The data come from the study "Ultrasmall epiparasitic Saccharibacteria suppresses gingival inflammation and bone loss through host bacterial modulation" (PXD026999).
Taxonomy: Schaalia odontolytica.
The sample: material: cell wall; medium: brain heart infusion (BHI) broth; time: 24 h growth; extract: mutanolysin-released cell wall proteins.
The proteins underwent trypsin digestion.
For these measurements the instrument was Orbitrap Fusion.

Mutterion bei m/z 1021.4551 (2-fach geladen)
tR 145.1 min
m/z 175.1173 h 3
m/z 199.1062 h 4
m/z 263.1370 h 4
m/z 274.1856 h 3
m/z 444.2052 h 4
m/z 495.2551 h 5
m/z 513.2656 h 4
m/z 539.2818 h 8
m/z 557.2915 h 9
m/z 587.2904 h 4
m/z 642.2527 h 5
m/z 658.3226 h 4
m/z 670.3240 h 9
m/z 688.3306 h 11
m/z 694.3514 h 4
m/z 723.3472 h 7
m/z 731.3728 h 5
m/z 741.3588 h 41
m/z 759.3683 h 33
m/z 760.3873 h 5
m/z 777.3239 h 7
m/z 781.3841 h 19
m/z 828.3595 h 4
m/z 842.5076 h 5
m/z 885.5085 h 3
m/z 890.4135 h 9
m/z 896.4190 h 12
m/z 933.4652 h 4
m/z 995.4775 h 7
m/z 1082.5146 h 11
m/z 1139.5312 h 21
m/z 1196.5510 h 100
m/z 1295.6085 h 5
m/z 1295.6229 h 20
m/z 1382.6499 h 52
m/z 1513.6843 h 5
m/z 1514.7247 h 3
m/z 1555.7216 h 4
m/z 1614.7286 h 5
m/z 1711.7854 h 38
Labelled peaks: 175.1173 -> y1, 274.1856 -> y2, 694.3514 -> y6, 781.3841 -> y7, 896.4190 -> y8, 995.4775 -> y9, 1082.5146 -> y10, 1139.5312 -> y11, 1196.5510 -> y12, 1295.6229 -> y13, 1382.6499 -> y14, 1513.6843 -> y15, 1614.7286 -> y16, 1711.7854 -> y17, 642.2527 -> b7-H2O, 828.3595 -> b9-H2O, 199.1062 -> internal PT
Leading candidate: GADSPTMSVGGSVDSGFSEVR (confidence 90%)
Modified residues: none
Elemental formula: C83H132N24O34S
Theoretical neutral mass: 2040.9058 Da
Bond coverage: 14 of 20
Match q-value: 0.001
Source protein: DNA ligase (ligA, A0A2I1HZB0)
Position in protein: 62-82
Neutral mass: 2040.896 Da
Order not fixed by the main ion series: G1-S4, G16-E19